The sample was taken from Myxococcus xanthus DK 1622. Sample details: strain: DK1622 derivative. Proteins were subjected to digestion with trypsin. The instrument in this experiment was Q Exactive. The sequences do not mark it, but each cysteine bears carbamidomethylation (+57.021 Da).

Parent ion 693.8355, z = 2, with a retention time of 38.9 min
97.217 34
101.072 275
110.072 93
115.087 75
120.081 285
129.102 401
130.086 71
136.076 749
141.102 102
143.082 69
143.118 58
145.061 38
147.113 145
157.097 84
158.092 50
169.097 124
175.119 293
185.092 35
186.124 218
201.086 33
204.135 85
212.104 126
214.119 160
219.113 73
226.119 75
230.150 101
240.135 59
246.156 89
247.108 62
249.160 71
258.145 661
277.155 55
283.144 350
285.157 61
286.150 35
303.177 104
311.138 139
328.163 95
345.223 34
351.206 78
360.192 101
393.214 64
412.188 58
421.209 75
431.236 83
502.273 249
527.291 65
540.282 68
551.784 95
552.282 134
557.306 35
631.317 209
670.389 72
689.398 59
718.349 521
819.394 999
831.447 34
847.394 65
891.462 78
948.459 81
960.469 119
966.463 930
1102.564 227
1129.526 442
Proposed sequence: SGIYFTSEAQQR
Reliability: 0.99
Calculated mass: 1385.6575 Da
Error: -0.8 ppm
Bonds covered: 10 of 11
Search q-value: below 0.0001
From protein: Peptide methionine sulfoxide reductase MsrA (msrA, Q1CWQ0)
Peak identities: 819.394 = y(7), 966.463 = y(8), 136.076 = imm(Y), 258.145 = b(3), 718.349 = y(6), 1129.526 = y(9), 283.144 = int. YF-CO, 175.119 = y(1), 120.081 = imm(F), 101.072 = imm(Q), 502.273 = y(4), 631.317 = y(5), 311.138 = int. YF, 303.177 = y(2), 230.150 = a(3), 328.163 = int. AQQ, 431.236 = y(3), 948.459 = y(8)-H2O, 421.209 = b(4), 249.160 = int. IY-CO, 393.214 = a(4), 240.135 = b(3)-H2O, 412.188 = int. YFT, 277.155 = int. IY, 158.092 = y(1)-NH3, 145.061 = b(2), 286.150 = y(2)-NH3, 201.086 = int. EA